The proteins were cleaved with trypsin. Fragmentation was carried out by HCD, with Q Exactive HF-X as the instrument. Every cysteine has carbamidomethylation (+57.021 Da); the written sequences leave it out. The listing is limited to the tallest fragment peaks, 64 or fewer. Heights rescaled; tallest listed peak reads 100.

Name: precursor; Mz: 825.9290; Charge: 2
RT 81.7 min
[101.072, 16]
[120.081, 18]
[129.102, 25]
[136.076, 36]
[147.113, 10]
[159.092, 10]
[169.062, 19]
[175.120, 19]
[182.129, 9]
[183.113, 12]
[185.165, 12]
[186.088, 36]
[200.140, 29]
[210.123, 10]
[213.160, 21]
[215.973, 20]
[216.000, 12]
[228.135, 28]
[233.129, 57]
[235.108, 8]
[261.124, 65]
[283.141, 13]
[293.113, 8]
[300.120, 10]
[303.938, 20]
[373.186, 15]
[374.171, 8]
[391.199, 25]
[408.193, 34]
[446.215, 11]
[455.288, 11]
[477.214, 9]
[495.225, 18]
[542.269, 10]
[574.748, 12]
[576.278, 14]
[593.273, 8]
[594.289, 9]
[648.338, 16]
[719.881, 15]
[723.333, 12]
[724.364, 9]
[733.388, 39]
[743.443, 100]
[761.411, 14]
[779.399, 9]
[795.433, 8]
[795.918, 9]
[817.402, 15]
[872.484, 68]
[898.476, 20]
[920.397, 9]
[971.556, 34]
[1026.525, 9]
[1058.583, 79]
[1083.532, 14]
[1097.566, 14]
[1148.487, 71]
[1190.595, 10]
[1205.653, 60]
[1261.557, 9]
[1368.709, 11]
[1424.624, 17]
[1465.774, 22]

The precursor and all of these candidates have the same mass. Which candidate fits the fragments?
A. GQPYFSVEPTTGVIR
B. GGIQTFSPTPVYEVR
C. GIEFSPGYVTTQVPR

Result: A, GQPYFSVEPTTGVIR. Matched b and y ions per candidate: 12 for A, 3 for B and 1 for C.

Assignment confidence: 99%
Peak identities: {"175.120": "y1", "743.443": "y7", "872.484": "y8", "971.556": "y9", "1058.583": "y10", "1205.653": "y11", "1368.709": "y12", "1465.774": "y13", "733.388": "y13++", "186.088": "b2", "283.141": "b3", "593.273": "b5", "169.062": "b2-NH3", "185.165": "internal-VI-CO", "213.160": "internal-VI", "233.129": "internal-PY-CO", "235.108": "internal-FS", "261.124": "internal-PY", "408.193": "internal-PYF", "495.225": "internal-PYFS", "594.289": "internal-PYFSV", "723.333": "internal-PYFSVE", "101.072": "immonium Q", "120.081": "immonium F", "136.076": "immonium Y"}